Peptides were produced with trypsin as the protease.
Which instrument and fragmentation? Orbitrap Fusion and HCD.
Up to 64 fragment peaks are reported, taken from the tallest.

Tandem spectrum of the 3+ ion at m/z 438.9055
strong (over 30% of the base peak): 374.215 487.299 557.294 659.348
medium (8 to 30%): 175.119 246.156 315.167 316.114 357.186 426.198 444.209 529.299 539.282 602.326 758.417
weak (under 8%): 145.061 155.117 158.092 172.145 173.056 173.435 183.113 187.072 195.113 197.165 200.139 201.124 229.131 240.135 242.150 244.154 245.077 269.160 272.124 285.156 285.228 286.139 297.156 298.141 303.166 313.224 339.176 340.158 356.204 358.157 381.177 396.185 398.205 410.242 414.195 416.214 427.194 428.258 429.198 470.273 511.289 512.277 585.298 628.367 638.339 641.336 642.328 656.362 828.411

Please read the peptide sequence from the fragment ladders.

The precursor is at m/z 438.9055, its charge is 3+, and its neutral mass is 1313.695 Da.

Take water plus a proton (19.018) as the start and read the y series from the C-terminus:
y1 175.119: +156.101 = R
y2 246.156: +71.037 = A
y3 374.215: +128.059 = Q
y4 487.299: +113.084 = L/I
y5 602.326: +115.027 = D
y6 659.348: +57.022 = G
y7 758.417: +99.069 = V
Mass difference, last y ion to MH+: 556.28 = a gap, left open

Reading the b ions from the N-terminus, with a proton (1.007) as the start:
b2 200.139: +199.132 = maybe A + K; order not shown
b3 315.167: +115.028 = D
b4 444.209: +129.042 = E
b5 557.294: +113.085 = L/I
b6 656.362: +99.068 = V
b8 828.411: +172.049 = maybe D + G; order not shown

These singly charged ions give only part of the sequence: {199.132}DELVGDLQAR. Any L could be I.

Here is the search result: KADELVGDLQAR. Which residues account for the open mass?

KA accounts for the 199.132 gap (calc. 199.132).
Calculated mass 1313.694 Da; observed 1313.695 Da.

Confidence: almost certain, 99%
Peaks accounted for: 145.061 [internal GD-CO] | 158.092 [y1-NH3] | 172.145 [a2] | 173.056 [internal GD] | 175.119 [y1] | 183.113 [b2-NH3] | 187.072 [internal AD] | 200.139 [b2] | 229.131 [y2-NH3] | 242.150 [internal LQ] | 244.154 [y4 2+] | 245.077 [internal DE] | 246.156 [y2] | 272.124 [internal VGD] | 286.139 [internal GDL] | 297.156 [b3-H2O] | 298.141 [b3-NH3] | 315.167 [b3] | 316.114 [internal ADE] | 356.204 [y3-H2O] | 357.186 [y3-NH3] | 374.215 [y3] | 414.195 [internal GDLQ] | 416.214 [a4] | 426.198 [b4-H2O] | 429.198 [internal ADEL] | 444.209 [b4] | 470.273 [y4-NH3] | 487.299 [y4] | 529.299 [a5] | 539.282 [b5-H2O] | 557.294 [b5] | 585.298 [y5-NH3] | 602.326 [y5] | 628.367 [a6] | 641.336 [y6-H2O] | 642.328 [y6-NH3] | 656.362 [b6] | 659.348 [y6] | 758.417 [y7] | 828.411 [b8]